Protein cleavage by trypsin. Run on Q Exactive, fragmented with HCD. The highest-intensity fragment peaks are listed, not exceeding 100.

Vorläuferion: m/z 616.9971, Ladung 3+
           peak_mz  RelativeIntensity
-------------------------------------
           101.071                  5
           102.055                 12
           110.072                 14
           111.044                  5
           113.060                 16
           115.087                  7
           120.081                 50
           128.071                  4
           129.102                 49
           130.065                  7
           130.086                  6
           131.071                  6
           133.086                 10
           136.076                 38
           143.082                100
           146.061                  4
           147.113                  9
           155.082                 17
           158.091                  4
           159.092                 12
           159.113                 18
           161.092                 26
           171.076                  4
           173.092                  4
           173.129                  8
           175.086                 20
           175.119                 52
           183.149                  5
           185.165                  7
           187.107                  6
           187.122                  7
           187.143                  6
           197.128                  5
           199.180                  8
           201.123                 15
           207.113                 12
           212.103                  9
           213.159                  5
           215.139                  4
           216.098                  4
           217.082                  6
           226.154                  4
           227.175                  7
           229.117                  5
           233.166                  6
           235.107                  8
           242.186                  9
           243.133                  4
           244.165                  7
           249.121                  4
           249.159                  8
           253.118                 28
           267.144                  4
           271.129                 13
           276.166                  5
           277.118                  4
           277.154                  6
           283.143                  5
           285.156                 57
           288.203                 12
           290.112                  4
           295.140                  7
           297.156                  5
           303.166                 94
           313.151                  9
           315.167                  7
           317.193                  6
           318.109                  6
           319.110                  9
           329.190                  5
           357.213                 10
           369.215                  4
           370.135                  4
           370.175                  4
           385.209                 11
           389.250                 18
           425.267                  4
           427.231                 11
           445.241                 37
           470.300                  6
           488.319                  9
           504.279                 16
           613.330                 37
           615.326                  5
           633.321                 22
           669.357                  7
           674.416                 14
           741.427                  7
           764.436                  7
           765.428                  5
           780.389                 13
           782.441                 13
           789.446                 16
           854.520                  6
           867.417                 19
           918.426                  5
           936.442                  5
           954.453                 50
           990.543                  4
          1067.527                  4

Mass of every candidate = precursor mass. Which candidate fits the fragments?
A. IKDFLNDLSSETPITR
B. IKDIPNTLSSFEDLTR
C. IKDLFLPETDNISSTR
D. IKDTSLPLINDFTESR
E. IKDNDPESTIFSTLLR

Answer: B
Matched fragment ions of the b and y series: 6 for A, 13 for B, 5 for C, 3 for D and 5 for E.

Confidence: 0.99
Fragment annotation: {"175.119": "y1+", "120.081": "imm. F", "954.453": "y8+", "633.321": "y5+", "867.417": "y7+", "389.250": "y3+", "504.279": "y4+", "780.389": "y6+", "782.441": "b7+", "102.055": "imm. E", "357.213": "b3+", "242.186": "b2+", "313.151": "PNT internal", "295.140": "PNT-H2O internal", "764.436": "b7-H2O+", "470.300": "b4+", "276.166": "y2+", "936.442": "y8-H2O+", "158.091": "y1-NH3+", "1067.527": "y9+"}